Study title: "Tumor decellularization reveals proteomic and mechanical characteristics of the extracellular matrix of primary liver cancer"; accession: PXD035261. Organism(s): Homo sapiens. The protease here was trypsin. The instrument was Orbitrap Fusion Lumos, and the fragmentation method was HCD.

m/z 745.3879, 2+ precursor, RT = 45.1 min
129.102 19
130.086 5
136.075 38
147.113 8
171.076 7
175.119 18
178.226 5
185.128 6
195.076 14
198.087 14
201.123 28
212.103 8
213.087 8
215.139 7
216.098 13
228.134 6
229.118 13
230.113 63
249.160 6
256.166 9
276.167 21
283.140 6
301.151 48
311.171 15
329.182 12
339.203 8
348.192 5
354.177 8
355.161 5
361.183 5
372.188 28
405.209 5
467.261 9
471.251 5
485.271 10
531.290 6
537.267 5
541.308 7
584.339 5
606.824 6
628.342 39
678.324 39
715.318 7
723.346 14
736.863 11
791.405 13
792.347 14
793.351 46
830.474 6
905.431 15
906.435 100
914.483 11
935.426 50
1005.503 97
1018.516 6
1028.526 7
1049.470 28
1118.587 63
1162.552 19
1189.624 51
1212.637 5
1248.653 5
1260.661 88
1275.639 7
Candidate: TQAALVLDC(cam)LETR
Assignment confidence: firm
Could also be: nothing close
Formula: C62H108N18O22S
Calculated monoisotopic mass: 1488.7606 Da
Precursor mass error: +0.4 ppm
Explained intensity: 59%
Bond coverage: 10 of 12
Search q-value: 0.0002
Order taken from the database: T1-Q2, C9-L10
Marked peaks:
y1: 175.12
internal AL: 185.13
b2-H2O: 212.10
b2-NH3: 213.09
b2: 230.11
internal AAL: 256.17
y2: 276.17
b3-H2O: 283.14
b3: 301.15
b4-H2O: 354.18
b4-NH3: 355.16
b4: 372.19
y3: 405.21
b5-H2O: 467.26
b5: 485.27
b6: 584.34
y5: 678.32
y6: 793.35
y7: 906.44
y8: 1005.50
y9: 1118.59
y10: 1189.62
y11: 1260.66
Looks chimeric with: DLYANTVLSGGTTM(ox)YPGIADR, 3+, precursor 744.36. Ions: b2 229.12, y3 361.18, y5 531.29, y6 628.34, y7 791.41